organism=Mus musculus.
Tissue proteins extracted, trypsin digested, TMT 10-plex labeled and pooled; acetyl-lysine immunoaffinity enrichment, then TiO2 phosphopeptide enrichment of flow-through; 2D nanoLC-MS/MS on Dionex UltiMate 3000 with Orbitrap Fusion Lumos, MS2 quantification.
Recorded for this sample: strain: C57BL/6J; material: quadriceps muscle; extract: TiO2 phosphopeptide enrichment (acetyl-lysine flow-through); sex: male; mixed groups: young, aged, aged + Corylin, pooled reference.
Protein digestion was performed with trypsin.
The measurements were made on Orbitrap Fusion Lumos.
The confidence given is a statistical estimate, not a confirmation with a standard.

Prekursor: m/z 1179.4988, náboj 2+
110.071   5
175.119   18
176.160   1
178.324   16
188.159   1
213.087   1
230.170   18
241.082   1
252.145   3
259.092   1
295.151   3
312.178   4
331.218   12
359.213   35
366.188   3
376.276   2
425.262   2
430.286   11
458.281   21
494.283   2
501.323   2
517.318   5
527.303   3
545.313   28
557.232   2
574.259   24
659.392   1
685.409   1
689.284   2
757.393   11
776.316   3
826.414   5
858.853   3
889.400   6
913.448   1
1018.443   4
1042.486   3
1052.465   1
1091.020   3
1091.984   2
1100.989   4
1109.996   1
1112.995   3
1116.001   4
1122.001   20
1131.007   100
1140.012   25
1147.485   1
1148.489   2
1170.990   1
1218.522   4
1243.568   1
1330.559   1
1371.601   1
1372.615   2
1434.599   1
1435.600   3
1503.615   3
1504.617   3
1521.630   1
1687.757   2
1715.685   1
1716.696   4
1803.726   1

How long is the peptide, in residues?
18 residues long.

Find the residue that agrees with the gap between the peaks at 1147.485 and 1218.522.
Taking the difference yields 71.037, in agreement with alanine (A), residue mass 71.037.

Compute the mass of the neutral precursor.
Neutral mass: 2356.983 Da; formula: (m/z − 1.00728) × 2.

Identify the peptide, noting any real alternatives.
(tmt)-EVSPDS(ph)SEAEELSDC(mmts)LHR [0.95]

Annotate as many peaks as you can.
110.071 immonium H, 175.119 y1, 213.087 int PD, 230.170 whole tag, 241.082 int EE-H2O, 259.092 int EE, 295.151 y2-NH3, 312.178 y2, 331.218 a1, 359.213 b1, 425.262 y3, 430.286 a2, 458.281 b2, 517.318 a3, 527.303 b3-H2O, 545.313 b3, 557.232 y4-NH3, 574.259 y4, 689.284 y5, 757.393 b5, 776.316 y6, 826.414 b6-H3PO4, 889.400 y7, 913.448 b7-H3PO4, 1018.443 y8, 1042.486 b8-H3PO4, 1147.485 y9, 1148.489 y9 isotope, 1170.990 prec-NH3^2+, 1218.522 y10, 1371.601 b11-H3PO4, 1372.615 b11-H3PO4 isotope, 1434.599 y12, 1503.615 y13-H3PO4, 1504.617 y13-H3PO4 isotope, 1715.685 y15-H3PO4

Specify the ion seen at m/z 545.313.
m/z 545.313 = b3; the first 3 residues (EVS), charge 1+.

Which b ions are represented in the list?
b1, b2, b3 and b5.

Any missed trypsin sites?
Missed sites: 0.